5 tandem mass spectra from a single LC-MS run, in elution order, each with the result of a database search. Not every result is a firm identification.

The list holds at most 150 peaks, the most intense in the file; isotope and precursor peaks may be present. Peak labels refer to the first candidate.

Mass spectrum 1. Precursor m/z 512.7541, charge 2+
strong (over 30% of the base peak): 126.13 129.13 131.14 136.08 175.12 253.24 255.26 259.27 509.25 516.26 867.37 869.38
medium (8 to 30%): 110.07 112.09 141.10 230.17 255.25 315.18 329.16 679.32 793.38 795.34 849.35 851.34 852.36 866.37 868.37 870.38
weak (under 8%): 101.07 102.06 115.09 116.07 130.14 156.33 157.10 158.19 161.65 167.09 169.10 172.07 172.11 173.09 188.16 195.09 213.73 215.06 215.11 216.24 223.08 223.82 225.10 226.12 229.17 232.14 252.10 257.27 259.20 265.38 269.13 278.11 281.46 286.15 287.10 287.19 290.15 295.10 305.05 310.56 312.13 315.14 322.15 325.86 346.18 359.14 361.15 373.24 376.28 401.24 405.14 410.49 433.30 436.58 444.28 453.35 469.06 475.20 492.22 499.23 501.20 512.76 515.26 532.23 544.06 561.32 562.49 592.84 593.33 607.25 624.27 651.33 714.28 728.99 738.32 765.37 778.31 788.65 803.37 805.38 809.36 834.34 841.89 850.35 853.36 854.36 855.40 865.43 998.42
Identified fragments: [(516.26, "b3"), (131.14, "reporter ion"), (126.13, "reporter ion"), (129.13, "reporter ion"), (509.25, "y4"), (136.08, "Imm-Y"), (175.12, "y1"), (230.17, "whole tag"), (679.32, "b4"), (112.09, "Imm-R-NH3"), (329.16, "y3-NH3"), (793.38, "b5"), (651.33, "a4"), (401.24, "b2"), (215.11, "y2-NH3"), (287.19, "b1"), (346.18, "y3"), (765.37, "a5"), (512.76, "prec²⁺"), (232.14, "y2"), (738.32, "y6"), (373.24, "a2"), (259.20, "a1"), (624.27, "y5"), (607.25, "y5-NH3"), (499.23, "b3-NH3"), (130.14, "reporter ion"), (492.22, "y4-NH3"), (361.15, "y6-NH3²⁺")]
Sequences that fit:
1. [TMT6plex]-GNDYNGR (90%)
Chemical formula: C39[13C]4H66N13[15N]O15
Calculated monoisotopic mass: 1023.4937 Da
Precursor mass error: -0.0 ppm
Bonds covered: 6 of 6
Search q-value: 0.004
Stretches of unproven order: none

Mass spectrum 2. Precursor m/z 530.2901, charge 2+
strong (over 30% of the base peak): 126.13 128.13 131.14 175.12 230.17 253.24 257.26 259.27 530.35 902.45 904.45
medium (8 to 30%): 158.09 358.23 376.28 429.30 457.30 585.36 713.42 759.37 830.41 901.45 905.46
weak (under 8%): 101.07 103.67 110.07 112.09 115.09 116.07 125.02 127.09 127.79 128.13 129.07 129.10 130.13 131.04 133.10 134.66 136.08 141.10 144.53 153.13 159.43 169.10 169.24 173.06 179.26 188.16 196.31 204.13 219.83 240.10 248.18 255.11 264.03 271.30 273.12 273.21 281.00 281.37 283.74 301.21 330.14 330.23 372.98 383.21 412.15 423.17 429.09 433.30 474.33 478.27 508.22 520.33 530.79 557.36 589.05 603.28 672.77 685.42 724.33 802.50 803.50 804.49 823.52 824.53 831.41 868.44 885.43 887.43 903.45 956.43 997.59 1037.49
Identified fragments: [(131.14, "reporter ion"), (126.13, "reporter ion"), (128.13, "reporter ion"), (175.12, "y1"), (230.17, "whole tag"), (457.30, "b3"), (585.36, "b4"), (759.37, "y7"), (358.23, "b2"), (429.30, "a3"), (713.42, "b5"), (158.09, "y1-NH3"), (301.21, "b1"), (101.07, "Imm-Q"), (557.36, "a4"), (273.21, "a1"), (130.13, "reporter ion"), (330.14, "y3-NH3"), (112.09, "Imm-R-NH3"), (868.44, "b7-NH3"), (603.28, "y5"), (273.12, "y2-NH3"), (685.42, "a5"), (330.23, "a2"), (128.13, "reporter ion")]
Sequences that fit:
1. [TMT6plex]-AGVQQGDR (80%)
2. something else (20%)

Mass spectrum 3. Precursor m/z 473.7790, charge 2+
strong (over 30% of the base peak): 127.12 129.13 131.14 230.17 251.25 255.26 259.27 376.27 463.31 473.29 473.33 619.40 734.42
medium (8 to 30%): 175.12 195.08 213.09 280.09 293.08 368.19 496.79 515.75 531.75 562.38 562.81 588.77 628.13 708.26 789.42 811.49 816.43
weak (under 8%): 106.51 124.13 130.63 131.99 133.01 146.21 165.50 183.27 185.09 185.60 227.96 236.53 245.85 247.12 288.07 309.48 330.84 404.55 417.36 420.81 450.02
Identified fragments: no assignments
Sequences that fit: no reliable match

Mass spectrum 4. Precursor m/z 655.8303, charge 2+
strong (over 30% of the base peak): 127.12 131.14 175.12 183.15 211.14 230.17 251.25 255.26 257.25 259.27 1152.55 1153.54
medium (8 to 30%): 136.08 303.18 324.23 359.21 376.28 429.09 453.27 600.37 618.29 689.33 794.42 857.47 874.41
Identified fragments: no assignments
Sequences that fit: no reliable match

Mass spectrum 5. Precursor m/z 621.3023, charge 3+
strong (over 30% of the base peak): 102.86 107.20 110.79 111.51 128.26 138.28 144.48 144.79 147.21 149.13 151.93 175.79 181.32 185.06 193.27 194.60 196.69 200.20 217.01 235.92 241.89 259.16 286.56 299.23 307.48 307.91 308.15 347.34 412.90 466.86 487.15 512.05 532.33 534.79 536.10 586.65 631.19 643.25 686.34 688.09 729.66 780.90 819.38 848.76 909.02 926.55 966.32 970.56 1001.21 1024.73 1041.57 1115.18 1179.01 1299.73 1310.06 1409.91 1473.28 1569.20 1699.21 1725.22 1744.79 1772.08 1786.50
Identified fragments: no assignments
Sequences that fit: unidentified

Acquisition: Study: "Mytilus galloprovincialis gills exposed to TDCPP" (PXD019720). The sample was prepared from Mytilus galloprovincialis. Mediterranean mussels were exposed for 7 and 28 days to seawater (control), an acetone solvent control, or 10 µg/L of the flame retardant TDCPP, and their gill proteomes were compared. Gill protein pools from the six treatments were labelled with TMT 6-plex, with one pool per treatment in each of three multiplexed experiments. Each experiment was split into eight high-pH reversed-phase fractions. Sample conditions: run type: fraction series; material: gills; mixed conditions: control, solvent control (acetone) and TDCPP 10 µg/L at 7 and 28 days; extract: high pH reversed-phase peptide fraction; fraction: fraction 1. Enzyme: trypsin. These spectra were measured on LTQ Orbitrap Elite.